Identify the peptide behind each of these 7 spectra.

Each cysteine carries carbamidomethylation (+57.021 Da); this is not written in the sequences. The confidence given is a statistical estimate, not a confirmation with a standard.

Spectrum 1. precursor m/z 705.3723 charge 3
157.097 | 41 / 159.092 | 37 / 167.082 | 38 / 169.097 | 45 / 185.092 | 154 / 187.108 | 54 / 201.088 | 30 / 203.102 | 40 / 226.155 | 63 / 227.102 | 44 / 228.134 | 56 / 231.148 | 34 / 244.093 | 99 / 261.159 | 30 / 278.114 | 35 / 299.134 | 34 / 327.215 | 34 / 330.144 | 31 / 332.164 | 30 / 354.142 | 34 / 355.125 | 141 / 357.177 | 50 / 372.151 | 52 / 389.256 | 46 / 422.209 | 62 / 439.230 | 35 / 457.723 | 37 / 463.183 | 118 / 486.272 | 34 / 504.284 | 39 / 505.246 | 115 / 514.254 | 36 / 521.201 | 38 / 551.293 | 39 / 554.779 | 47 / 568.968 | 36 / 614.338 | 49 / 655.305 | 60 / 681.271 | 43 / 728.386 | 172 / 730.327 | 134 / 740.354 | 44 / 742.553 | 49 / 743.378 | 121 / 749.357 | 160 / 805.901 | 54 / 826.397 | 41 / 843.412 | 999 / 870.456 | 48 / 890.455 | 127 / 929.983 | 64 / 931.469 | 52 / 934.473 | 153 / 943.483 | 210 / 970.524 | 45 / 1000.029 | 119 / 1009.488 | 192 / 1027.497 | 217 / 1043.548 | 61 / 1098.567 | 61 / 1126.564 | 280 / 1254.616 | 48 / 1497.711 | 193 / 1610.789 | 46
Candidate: IGRTWNDPSVQQDIKFLP (99%)
Peak assignments:
  157.097 internal-PS-CO
  159.092 immonium W
  167.082 internal-PS-H2O
  169.097 internal-SV-H2O
  185.092 internal-PS
  187.108 internal-SV
  228.134 internal-VQ
  244.093 internal-QD
  261.159 internal-FL
  327.215 b3
  357.177 internal-QDI
  372.151 internal-QQD
  389.256 internal-IKF
  422.209 b7^2+
  504.284 internal-DIKF
  505.246 b9-H2O^2+
  514.254 b9^2+
  554.779 b10-H2O^2+
  614.338 b5
  655.305 internal-PSVQQD
  728.386 b6
  740.354 b13-H2O^2+
  749.357 b13^2+
  805.901 b14^2+
  843.412 b7
  934.473 b16-H2O^2+
  943.483 b16^2+
  1000.029 b17^2+
  1009.488 b9-H2O
  1027.497 b9
  1098.567 a10
  1126.564 b10
  1254.616 b11
  1497.711 b13
  1610.789 b14

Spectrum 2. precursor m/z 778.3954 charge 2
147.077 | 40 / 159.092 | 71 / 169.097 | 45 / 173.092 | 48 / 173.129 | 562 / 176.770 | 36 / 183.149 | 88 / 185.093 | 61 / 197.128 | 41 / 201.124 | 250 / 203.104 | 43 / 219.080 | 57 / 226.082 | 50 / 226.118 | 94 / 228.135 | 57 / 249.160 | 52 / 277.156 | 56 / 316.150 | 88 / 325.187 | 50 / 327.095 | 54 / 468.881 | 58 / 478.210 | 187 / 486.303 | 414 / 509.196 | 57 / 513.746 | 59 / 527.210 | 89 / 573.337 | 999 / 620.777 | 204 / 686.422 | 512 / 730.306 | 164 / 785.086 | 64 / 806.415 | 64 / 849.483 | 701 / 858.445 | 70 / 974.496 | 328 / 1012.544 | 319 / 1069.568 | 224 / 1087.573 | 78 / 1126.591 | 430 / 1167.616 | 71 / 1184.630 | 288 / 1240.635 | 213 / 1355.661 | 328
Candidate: SLDNGGYYISPRIT (99%)
Peak assignments:
  173.129 a2
  185.093 internal-SP
  201.124 b2
  249.160 internal-YI-CO
  277.156 internal-YI
  316.150 b3
  486.303 y4
  527.210 b6-NH3
  573.337 y5
  686.422 y6
  849.483 y7
  1012.544 y8
  1069.568 y9
  1126.591 y10
  1240.635 y11
  1355.661 y12

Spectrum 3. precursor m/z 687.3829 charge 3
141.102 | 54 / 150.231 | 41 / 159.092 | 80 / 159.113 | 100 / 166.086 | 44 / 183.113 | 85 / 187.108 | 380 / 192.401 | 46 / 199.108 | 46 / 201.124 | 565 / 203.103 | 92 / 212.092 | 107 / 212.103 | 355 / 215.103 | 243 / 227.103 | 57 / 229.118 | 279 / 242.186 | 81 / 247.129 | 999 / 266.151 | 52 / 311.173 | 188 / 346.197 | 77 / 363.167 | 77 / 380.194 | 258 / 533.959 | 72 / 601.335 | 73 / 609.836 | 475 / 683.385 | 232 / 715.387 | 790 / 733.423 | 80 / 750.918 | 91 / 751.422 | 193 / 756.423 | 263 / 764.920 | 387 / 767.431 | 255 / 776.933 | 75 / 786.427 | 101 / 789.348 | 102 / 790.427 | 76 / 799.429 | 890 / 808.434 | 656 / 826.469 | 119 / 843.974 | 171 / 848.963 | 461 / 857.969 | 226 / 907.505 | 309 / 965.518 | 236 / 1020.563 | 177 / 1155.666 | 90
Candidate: KLTGM(ox)AFRVPTPNVSVVDL (90%)
Peak assignments:
  159.113 internal-VS-CO
  187.108 internal-VS
  199.108 internal-PT
  212.103 internal-PN
  215.103 internal-VD
  229.118 y2-H2O
  242.186 b2
  247.129 y2
  311.173 internal-PNV
  346.197 y3
  609.836 b11^2+
  715.387 b13^2+
  764.920 b14^2+
  799.429 b15-H2O^2+
  808.434 b15^2+
  848.963 b16-H2O^2+
  857.969 b16^2+
  907.505 b17^2+
  1020.563 b9

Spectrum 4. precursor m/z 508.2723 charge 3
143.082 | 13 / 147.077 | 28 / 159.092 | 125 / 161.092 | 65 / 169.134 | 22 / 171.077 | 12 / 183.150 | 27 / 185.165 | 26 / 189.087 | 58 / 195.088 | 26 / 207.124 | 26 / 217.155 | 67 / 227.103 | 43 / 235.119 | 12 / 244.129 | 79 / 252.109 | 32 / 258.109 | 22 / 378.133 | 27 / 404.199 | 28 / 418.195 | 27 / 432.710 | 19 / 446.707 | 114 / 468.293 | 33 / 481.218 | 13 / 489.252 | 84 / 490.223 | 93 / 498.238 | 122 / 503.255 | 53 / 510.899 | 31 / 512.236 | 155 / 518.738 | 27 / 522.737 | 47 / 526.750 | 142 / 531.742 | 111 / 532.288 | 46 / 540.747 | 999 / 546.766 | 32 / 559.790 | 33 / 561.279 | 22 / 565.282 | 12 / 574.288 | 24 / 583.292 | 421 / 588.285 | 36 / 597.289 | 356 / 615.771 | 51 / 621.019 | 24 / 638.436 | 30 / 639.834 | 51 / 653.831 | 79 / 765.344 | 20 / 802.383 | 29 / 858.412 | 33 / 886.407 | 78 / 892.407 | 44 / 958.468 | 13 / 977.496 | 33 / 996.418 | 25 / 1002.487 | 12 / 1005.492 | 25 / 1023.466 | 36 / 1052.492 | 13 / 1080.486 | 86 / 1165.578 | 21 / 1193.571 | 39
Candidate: TSSYYRGAHGIIVV (90%)
Peak assignments:
  161.092 a2
  171.077 b2-H2O
  189.087 b2
  195.088 internal-HG
  217.155 y2
  258.109 b3-H2O
  512.236 b9^2+
  531.742 b10-H2O^2+
  540.747 b10^2+
  588.285 b11-H2O^2+
  597.289 b11^2+
  653.831 b12^2+
  858.412 a8
  886.407 b8
  1023.466 b9
  1052.492 a10
  1080.486 b10
  1165.578 a11
  1193.571 b11

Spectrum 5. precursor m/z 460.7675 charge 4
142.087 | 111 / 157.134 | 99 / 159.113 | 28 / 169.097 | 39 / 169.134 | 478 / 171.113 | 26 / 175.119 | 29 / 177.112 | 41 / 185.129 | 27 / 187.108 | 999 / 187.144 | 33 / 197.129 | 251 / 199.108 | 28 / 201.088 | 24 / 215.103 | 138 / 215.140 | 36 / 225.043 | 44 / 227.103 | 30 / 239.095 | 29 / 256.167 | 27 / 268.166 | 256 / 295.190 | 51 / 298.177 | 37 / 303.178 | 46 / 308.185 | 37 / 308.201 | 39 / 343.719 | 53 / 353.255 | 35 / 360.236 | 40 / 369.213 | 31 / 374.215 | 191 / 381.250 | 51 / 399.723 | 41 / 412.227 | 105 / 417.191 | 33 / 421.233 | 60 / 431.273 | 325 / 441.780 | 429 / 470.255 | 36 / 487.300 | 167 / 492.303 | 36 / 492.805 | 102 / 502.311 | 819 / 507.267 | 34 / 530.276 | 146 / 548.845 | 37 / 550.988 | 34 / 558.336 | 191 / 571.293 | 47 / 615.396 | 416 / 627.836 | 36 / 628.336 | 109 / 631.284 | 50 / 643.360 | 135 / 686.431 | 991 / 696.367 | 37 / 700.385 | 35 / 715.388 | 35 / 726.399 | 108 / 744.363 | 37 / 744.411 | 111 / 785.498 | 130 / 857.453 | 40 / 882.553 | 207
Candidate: DVCGKALLTPVAIAAGRK (99%)
Peak assignments:
  157.134 internal-AL-CO
  169.134 internal-PV-CO
  171.113 internal-VA
  185.129 internal-AL
  187.108 a2
  187.144 internal-LT-CO
  197.129 internal-PV
  199.108 internal-TP
  215.103 b2
  215.140 internal-LT
  256.167 internal-AIA
  268.166 internal-PVA
  298.177 internal-TPV
  308.201 y6^2+
  343.719 y7^2+
  360.236 y3
  369.213 internal-TPVA
  381.250 internal-PVAI
  417.191 internal-CGKA
  431.273 y4
  441.780 y9^2+
  492.303 y10^2+
  502.311 y5
  548.845 y11^2+
  615.396 y6
  631.284 b6
  686.431 y7
  785.498 y8
  857.453 b8
  882.553 y9

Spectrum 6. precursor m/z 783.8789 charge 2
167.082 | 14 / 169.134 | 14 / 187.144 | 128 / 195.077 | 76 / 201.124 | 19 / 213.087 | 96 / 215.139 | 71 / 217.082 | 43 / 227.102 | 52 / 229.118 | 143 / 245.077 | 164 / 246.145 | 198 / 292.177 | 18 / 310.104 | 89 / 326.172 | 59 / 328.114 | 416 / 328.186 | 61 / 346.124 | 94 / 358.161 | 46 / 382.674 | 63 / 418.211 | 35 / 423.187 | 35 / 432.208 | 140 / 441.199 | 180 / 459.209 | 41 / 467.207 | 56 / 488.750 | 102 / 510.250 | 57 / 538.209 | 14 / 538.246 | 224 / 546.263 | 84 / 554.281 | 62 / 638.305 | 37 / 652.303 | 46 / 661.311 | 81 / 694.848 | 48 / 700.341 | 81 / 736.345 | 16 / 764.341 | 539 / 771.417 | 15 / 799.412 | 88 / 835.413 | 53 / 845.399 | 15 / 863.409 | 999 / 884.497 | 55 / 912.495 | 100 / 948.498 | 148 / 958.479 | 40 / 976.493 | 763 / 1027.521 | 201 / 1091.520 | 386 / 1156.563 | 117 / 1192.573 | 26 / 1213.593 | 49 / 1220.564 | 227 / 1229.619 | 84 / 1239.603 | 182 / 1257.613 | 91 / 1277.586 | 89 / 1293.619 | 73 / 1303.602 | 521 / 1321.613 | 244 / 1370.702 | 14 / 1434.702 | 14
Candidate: RYM(ox)APEVLDETIN (99%)
Peak assignments:
  187.144 internal-TI-CO
  215.139 internal-TI
  217.082 internal-DE-CO
  227.102 internal-PE
  229.118 y2-NH3
  245.077 internal-DE
  246.145 y2
  292.177 a2
  326.172 internal-PEV
  328.114 internal-DET-H2O
  328.186 internal-VLD
  346.124 internal-DET
  358.161 internal-LDE
  382.674 b6^2+
  432.208 b7^2+
  459.209 y4-NH3
  467.207 b3
  488.750 b8^2+
  510.250 a4
  538.246 b4
  546.263 b9^2+
  554.281 internal-PEVLD
  652.303 b11-H2O^2+
  661.311 b11^2+
  700.341 b6-CH4SO
  736.345 a6
  764.341 b6
  799.412 b7-CH4SO
  835.413 a7
  845.399 b7-H2O
  863.409 b7
  912.495 b8-CH4SO
  948.498 a8
  958.479 b8-H2O
  976.493 b8
  1027.521 b9-CH4SO
  1091.520 b9
  1156.563 b10-CH4SO
  1192.573 a10
  1220.564 b10
  1257.613 b11-CH4SO
  1293.619 a11
  1303.602 b11-H2O
  1321.613 b11
  1370.702 b12-CH4SO
  1434.702 b12

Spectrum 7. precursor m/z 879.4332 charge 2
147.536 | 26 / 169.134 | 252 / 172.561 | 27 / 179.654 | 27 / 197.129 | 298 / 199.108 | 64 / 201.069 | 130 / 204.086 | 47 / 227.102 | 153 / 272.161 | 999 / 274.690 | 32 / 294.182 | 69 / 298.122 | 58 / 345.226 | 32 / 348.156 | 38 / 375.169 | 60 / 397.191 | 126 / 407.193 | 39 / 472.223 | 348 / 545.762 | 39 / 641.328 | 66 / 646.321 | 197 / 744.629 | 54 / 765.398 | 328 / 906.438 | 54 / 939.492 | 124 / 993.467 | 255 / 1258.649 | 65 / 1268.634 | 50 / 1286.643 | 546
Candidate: PEFSGKPYSPPVPCPV (90%)
Peak assignments:
  197.129 y2-H2O
  199.108 a2
  227.102 b2
  294.182 internal-PPV
  348.156 internal-PYS
  375.169 y3
  472.223 y4
  545.762 b10^2+
  641.328 internal-PYSPPV
  646.321 b6
  765.398 y7
  906.438 b8
  993.467 b9
  1258.649 a12
  1268.634 b12-H2O
  1286.643 b12

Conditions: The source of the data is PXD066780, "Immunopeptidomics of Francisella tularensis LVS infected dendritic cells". The study identifies MHC class II peptides from Francisella tularensis presented by mouse bone marrow-derived dendritic cells infected with the LVS strain or its dsbA deletion mutant, with lipopolysaccharide-stimulated uninfected cells as controls. It also compares the proteomes of in vitro cultured LVS and LVS dsbA mutant bacteria by label-free quantitation. No enzymatic digestion preceded the measurement of these peptides. Instrument for these spectra: Q Exactive.